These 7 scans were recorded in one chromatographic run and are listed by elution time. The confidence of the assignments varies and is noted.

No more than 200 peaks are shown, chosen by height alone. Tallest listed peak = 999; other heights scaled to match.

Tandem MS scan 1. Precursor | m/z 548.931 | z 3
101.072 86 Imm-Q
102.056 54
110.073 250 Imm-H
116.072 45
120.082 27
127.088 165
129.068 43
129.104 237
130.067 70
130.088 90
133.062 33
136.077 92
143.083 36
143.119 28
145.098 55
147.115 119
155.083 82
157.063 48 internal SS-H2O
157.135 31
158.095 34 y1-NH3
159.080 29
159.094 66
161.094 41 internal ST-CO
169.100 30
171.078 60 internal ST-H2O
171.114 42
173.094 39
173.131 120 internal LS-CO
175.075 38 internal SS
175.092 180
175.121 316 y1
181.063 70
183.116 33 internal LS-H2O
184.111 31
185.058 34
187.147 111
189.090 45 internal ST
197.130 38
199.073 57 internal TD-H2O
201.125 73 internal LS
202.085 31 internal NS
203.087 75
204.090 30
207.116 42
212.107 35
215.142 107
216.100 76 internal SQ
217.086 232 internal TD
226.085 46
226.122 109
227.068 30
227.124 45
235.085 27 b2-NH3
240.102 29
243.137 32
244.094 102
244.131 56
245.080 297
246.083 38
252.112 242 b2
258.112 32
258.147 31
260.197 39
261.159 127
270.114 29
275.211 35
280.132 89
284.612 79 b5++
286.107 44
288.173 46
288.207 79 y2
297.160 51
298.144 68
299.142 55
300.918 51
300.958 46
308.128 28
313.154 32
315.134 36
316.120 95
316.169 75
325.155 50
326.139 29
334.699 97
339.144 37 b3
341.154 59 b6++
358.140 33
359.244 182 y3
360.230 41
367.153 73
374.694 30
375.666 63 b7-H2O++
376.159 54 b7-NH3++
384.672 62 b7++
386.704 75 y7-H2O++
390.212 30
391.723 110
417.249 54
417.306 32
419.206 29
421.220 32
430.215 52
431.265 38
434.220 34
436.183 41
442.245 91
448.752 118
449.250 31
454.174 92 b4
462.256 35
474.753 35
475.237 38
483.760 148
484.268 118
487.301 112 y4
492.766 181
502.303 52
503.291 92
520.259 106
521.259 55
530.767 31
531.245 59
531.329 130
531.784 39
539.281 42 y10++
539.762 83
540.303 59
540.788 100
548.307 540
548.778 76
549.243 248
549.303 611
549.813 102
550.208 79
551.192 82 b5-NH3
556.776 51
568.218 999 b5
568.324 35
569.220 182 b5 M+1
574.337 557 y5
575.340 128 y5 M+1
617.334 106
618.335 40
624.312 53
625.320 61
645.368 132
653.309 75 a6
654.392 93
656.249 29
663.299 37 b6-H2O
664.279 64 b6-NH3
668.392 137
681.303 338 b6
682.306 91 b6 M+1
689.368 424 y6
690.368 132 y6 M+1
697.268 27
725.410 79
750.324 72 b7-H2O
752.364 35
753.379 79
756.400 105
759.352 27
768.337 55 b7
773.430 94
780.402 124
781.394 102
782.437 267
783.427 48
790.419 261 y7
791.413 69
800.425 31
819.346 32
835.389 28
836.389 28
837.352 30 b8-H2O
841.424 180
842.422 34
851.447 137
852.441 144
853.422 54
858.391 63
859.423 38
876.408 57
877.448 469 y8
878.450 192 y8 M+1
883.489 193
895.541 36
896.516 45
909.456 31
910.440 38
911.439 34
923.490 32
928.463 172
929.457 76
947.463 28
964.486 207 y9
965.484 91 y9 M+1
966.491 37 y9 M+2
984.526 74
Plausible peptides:
1. HNSN(+0.98)NLSSTDSQALR	moderate
2. HN(+0.98)SNNLSSTDSQALR	very low
3. HNSNN(+0.98)LSSTDSQALR	very low

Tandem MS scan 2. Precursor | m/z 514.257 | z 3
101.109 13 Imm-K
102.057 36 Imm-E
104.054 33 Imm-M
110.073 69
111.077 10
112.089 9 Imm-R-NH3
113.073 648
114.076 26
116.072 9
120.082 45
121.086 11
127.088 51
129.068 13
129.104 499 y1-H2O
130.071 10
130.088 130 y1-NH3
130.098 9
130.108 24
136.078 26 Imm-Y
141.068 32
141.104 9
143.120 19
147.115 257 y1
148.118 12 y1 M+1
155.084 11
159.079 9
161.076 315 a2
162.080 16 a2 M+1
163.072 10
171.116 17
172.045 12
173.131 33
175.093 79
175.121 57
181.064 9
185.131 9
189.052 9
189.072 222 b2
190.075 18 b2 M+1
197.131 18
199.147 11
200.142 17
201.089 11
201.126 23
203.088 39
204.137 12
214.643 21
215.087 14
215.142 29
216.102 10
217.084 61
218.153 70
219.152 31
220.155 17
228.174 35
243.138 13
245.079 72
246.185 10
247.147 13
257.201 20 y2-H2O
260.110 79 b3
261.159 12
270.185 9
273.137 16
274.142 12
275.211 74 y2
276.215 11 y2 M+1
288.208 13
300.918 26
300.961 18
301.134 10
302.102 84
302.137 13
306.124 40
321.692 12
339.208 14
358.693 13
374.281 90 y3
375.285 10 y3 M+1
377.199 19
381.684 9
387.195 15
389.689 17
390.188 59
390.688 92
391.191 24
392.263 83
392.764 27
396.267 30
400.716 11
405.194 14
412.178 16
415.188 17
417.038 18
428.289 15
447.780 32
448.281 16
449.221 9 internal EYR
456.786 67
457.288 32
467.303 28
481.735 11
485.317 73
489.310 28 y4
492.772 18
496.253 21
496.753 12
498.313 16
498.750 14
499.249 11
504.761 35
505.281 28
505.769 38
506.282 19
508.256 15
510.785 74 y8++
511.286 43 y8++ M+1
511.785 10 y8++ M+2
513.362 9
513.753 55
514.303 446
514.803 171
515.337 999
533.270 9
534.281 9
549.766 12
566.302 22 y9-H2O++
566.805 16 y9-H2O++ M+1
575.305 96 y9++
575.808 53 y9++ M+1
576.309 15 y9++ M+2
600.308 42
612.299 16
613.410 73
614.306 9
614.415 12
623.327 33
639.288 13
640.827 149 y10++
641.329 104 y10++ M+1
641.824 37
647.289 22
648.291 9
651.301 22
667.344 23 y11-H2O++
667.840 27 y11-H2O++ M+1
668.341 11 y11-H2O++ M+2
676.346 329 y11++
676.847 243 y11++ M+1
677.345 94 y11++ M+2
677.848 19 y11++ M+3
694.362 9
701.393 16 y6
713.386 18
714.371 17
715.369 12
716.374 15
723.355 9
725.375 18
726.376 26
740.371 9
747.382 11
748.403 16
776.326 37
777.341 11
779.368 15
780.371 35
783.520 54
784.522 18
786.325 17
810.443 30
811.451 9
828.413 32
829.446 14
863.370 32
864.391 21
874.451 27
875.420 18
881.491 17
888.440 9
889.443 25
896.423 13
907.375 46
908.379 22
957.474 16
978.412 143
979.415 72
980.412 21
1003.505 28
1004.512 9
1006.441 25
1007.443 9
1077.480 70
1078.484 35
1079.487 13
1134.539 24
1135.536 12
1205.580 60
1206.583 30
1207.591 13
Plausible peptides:
1. GMAMEYRPDDVKK as its M+1 isotope	very high
Mods: none; Share of listed intensity explained: 34%; Backbone bonds with an ion: 9 of 12; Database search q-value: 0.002

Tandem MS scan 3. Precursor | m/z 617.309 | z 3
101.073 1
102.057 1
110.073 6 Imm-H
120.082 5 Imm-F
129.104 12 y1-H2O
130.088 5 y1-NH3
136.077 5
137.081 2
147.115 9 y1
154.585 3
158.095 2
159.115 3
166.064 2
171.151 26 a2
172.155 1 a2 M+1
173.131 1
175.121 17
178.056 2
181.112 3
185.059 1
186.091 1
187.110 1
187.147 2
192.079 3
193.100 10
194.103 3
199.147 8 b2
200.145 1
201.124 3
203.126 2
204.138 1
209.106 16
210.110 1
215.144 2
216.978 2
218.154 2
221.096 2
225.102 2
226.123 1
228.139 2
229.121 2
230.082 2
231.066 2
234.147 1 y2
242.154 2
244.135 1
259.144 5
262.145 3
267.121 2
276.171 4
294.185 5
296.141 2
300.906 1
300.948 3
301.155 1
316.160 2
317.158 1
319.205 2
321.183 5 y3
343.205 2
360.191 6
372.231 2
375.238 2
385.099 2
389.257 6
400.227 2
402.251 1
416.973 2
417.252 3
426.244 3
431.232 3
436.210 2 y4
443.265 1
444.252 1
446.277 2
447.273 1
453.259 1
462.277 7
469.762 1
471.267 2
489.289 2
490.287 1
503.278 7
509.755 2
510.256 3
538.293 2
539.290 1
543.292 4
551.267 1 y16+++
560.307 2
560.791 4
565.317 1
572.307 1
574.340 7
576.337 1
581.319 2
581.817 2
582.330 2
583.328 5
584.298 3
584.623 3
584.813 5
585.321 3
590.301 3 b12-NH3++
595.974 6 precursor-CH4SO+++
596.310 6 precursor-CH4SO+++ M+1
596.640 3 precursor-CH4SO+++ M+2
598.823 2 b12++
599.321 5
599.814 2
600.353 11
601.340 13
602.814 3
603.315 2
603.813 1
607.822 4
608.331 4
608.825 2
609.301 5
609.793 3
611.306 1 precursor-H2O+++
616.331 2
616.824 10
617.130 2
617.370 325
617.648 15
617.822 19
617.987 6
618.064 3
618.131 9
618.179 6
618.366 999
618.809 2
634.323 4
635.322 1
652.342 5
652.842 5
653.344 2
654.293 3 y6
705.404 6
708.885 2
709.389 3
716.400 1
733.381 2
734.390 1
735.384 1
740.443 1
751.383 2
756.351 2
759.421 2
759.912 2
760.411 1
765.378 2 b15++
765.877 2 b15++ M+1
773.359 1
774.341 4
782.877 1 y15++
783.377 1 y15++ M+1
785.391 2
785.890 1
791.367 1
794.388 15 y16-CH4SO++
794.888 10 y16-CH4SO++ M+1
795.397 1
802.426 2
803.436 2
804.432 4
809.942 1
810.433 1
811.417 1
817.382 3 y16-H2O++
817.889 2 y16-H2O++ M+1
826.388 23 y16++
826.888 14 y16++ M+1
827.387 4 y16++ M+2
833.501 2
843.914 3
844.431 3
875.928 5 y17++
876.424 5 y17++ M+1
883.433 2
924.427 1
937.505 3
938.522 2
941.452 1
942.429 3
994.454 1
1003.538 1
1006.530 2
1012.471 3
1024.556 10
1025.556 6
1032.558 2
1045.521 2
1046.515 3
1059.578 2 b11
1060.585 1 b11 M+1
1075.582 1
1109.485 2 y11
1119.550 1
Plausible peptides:
1. VVSALRN(+0.98)GFGGHAM(+15.99)DSSK	high
Mods: deamidation on N7 and oxidation on M14; Share of listed intensity explained: 10%; Backbone bonds with an ion: 10 of 17; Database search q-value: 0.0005

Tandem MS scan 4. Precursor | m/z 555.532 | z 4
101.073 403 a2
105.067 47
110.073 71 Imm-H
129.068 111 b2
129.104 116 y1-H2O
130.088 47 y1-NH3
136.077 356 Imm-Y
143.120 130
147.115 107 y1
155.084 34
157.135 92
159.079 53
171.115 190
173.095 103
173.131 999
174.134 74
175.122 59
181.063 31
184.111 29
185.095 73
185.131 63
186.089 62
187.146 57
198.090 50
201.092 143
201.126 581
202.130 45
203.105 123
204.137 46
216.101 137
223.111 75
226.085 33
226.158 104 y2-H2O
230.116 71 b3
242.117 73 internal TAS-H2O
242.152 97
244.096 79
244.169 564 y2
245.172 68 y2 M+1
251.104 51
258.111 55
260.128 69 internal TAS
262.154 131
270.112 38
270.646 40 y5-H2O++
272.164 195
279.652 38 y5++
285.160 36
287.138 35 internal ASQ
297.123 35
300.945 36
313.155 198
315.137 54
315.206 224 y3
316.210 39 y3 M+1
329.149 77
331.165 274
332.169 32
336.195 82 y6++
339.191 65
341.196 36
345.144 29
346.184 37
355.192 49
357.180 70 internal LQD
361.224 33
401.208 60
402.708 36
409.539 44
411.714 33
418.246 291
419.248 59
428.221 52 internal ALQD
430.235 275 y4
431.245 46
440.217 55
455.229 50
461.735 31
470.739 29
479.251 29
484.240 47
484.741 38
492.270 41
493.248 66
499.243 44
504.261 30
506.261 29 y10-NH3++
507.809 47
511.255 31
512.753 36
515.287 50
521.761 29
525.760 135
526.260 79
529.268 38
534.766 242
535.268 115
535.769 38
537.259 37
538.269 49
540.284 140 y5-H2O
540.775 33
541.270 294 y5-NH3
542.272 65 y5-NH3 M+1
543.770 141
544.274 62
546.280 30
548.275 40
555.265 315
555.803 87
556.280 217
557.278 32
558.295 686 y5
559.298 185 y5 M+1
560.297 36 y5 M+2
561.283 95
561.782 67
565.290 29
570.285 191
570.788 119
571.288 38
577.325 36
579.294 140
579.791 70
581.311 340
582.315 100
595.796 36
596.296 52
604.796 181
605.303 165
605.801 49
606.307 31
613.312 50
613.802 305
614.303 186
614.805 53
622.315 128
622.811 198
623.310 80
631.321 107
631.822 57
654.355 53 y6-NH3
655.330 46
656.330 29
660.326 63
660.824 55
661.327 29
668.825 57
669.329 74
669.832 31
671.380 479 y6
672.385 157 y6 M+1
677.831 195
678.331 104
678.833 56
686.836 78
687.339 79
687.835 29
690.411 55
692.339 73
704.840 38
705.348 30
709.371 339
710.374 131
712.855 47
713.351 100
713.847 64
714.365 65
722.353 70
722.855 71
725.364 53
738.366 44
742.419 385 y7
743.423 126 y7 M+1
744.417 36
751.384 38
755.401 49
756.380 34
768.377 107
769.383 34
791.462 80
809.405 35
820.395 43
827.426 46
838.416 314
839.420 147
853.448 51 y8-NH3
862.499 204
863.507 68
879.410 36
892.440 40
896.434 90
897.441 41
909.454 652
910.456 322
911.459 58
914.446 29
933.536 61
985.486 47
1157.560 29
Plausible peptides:
1. AGTMTTVH(+57.02)AYTASQALQDAPK	very low
2. AGTM(+57.02)TTVHAYTASQALQDAPK	very low

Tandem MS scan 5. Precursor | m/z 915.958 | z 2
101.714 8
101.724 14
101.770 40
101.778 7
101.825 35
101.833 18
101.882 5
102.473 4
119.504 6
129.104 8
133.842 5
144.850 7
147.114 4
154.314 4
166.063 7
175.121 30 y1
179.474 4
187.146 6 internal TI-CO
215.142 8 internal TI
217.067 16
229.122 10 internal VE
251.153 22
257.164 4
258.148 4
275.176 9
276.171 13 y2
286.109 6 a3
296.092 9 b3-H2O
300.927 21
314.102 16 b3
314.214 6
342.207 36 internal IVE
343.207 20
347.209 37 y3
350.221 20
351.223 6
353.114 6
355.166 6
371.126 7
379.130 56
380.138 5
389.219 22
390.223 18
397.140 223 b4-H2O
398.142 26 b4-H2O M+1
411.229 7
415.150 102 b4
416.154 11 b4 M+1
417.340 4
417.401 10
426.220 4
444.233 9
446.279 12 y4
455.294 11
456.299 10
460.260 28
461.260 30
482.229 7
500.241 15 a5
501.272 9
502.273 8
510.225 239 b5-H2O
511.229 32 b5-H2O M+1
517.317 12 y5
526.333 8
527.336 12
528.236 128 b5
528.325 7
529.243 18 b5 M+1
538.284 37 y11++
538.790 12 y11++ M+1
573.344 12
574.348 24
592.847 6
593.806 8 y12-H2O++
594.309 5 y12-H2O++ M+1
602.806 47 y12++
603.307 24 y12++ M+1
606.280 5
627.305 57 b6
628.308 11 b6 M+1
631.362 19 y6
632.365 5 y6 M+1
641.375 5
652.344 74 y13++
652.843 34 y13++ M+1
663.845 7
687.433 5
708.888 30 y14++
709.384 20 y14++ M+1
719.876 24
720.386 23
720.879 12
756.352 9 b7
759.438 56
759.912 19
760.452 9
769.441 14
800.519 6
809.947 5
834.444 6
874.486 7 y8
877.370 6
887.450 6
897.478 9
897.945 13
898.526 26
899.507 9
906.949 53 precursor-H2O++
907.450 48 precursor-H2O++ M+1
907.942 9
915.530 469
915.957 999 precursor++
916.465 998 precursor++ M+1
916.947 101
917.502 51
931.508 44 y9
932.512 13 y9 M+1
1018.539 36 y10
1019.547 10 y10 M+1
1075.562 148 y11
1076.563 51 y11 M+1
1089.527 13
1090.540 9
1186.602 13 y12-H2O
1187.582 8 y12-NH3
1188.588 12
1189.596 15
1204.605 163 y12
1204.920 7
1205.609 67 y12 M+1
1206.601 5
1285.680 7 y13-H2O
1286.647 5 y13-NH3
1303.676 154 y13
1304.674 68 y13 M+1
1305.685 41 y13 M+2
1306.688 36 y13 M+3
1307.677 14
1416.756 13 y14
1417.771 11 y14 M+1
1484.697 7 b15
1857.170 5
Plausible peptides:
1. DN(-17.03)TTIVEGSGDKNAVATR	moderate

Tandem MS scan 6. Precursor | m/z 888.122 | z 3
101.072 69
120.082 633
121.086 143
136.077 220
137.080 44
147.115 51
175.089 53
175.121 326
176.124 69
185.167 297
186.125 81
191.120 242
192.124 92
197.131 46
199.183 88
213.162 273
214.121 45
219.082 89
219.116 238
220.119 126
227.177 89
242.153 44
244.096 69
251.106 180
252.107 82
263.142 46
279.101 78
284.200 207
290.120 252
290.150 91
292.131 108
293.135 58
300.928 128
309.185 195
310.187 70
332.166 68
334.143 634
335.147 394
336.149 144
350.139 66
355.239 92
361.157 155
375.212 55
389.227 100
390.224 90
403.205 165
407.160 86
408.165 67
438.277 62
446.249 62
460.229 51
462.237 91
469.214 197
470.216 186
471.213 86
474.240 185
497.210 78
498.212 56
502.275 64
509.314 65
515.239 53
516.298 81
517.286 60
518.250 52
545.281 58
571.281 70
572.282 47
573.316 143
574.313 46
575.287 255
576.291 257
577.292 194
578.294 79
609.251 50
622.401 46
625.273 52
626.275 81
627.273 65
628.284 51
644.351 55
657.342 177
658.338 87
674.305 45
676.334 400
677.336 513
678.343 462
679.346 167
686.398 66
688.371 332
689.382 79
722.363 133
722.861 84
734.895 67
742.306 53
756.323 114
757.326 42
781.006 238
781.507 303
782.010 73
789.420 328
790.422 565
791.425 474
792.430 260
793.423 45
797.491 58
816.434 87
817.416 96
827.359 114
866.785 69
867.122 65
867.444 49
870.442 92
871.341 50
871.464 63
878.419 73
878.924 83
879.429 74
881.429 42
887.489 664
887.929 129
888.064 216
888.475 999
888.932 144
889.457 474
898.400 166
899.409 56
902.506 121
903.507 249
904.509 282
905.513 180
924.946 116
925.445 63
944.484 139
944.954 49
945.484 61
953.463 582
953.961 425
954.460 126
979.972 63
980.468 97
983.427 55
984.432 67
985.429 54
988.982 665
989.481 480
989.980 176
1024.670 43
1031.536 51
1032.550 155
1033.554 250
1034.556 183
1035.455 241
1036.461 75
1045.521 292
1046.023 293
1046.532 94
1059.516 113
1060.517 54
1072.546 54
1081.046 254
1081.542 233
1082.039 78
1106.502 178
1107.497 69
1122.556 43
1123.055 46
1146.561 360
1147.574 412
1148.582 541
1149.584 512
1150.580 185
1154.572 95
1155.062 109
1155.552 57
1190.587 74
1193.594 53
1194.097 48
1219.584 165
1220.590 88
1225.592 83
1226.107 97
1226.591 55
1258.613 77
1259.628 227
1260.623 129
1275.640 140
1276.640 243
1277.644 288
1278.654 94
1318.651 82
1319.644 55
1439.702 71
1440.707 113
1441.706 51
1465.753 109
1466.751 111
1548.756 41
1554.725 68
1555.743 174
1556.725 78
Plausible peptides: unknown

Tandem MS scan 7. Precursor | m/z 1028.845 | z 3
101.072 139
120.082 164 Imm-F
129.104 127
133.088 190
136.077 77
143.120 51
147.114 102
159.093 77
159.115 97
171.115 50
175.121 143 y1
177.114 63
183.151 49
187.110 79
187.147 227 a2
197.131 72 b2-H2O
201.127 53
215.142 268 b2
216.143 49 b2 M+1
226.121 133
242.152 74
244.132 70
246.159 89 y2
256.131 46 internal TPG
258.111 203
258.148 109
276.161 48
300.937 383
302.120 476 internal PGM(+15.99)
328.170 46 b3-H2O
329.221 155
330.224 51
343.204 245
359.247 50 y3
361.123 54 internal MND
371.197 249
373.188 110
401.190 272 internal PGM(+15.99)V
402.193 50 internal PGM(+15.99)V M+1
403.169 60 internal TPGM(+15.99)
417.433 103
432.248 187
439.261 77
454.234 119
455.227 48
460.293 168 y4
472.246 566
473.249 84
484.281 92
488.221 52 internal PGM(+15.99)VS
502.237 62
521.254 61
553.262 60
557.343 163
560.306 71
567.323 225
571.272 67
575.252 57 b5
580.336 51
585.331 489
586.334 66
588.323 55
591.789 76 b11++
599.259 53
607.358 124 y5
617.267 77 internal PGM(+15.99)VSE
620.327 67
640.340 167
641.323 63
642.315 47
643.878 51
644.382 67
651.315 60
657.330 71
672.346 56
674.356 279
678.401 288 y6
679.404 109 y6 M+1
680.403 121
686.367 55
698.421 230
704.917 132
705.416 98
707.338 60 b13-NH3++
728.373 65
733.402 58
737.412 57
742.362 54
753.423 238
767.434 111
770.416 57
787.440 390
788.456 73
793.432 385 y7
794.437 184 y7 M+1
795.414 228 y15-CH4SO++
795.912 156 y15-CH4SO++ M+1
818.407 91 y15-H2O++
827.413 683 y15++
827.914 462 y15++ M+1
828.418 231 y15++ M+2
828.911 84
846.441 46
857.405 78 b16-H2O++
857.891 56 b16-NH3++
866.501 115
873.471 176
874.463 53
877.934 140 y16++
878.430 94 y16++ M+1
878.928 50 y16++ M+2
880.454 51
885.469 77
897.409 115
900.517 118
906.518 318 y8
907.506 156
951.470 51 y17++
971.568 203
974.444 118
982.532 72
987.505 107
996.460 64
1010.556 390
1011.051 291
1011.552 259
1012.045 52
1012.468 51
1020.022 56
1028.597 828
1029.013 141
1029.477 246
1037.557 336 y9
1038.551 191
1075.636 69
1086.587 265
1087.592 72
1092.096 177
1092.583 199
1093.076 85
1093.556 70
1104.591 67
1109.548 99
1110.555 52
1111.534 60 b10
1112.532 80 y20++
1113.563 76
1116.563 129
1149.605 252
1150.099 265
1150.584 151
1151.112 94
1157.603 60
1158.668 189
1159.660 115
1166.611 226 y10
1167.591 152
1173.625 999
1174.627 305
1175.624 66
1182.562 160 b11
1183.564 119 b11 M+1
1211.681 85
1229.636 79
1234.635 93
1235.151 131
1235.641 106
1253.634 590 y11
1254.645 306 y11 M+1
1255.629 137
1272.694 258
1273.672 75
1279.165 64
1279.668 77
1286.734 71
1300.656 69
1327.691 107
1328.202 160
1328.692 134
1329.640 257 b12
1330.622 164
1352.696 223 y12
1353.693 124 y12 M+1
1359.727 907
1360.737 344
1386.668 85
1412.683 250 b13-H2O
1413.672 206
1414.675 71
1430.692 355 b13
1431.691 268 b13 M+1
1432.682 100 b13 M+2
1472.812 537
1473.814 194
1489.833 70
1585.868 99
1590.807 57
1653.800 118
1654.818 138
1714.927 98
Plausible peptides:
1. ITMNDIATHNAFTPGM(+15.99)VSEMIDAFTIAR as its M+1 isotope	moderate
2. ITMNDIATHNAFTP(+15.99)GMVSEMIDAFTIAR as its M+1 isotope	very low

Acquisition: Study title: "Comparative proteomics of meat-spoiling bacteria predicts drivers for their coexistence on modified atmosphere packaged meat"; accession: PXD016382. The digesting enzyme was trypsin. How were the spectra acquired? On Q Exactive HF-X, using HCD.